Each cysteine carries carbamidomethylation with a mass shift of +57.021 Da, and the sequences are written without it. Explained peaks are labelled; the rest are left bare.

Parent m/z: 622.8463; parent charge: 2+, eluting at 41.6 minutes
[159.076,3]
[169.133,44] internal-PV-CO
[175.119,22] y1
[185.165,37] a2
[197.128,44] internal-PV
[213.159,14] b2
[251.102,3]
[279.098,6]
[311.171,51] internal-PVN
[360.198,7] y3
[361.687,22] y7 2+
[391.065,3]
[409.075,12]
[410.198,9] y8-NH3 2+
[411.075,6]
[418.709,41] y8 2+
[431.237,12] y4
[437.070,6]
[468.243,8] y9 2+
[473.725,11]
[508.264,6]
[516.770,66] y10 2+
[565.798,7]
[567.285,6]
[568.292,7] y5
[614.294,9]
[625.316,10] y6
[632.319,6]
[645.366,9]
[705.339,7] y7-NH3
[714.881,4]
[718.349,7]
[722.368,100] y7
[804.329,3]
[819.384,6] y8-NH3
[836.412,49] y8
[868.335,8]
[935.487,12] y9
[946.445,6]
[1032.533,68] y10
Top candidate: VIPVNPGHAGQR - very strong, 99%
Modified residues: none; Theoretical neutral mass: 1243.6786 Da; Mass error: -0.4 ppm; Matched intensity: 84%; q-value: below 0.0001; Source protein: CoA-binding domain protein (SPO1153, Q5LUA2); Precursor neutral mass: 1243.678 Da; Residues the ladder does not order: V1-I2, G10-Q11

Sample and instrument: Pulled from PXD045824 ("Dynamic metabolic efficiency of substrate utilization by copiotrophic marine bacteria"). Organisms in this study: Alteromonas macleodii and Ruegeria pomeroyi DSS-3. Digestion protease: trypsin. Spectra were acquired on Orbitrap Fusion.